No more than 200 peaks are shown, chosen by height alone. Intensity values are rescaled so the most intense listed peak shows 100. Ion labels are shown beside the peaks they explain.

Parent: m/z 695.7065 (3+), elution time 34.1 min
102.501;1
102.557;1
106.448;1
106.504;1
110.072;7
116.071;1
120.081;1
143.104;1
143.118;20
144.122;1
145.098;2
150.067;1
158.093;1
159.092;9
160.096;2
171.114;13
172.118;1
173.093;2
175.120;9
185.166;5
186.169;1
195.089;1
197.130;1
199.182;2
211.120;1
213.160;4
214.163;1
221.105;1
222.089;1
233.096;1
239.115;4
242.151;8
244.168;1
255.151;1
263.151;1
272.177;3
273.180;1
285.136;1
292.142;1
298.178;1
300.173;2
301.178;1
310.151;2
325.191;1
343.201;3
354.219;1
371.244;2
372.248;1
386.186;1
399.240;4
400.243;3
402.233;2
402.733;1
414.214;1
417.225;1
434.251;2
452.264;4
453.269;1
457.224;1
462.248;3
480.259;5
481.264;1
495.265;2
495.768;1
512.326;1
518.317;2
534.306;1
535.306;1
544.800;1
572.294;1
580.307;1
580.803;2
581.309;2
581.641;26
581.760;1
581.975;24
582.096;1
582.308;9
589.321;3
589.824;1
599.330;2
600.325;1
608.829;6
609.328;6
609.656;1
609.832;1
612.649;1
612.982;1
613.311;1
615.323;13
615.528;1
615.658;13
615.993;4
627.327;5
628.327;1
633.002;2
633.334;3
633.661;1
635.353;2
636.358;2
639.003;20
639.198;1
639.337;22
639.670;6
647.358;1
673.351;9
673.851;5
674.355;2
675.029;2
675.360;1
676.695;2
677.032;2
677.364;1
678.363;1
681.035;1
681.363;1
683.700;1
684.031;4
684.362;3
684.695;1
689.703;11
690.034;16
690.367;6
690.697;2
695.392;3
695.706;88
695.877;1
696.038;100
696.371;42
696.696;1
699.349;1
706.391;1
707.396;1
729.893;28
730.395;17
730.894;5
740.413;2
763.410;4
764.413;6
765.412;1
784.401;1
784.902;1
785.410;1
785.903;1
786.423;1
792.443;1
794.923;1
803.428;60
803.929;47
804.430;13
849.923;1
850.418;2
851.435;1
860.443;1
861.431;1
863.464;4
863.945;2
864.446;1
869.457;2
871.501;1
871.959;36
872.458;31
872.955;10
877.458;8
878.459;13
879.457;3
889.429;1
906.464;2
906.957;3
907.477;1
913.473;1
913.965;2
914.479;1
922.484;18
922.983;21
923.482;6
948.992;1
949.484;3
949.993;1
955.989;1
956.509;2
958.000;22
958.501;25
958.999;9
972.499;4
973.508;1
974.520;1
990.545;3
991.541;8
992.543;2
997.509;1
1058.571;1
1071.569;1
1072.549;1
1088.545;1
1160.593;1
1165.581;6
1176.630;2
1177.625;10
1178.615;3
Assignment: none found
Observed mass: 2084.098 Da

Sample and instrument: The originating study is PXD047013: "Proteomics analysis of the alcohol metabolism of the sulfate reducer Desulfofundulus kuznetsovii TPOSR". Sample organism: Desulfofundulus sp. TPOSR. Conditions of this sample: strain: TPOSR (DSM 110707); genome: GCF_011393055.1; material: cells; treatment: lactate (20 mM) as electron donor; time: mid-exponential phase. Cleavage enzyme: trypsin. The mass spectrometer used was Orbitrap Exploris 480, with HCD as the fragmentation method.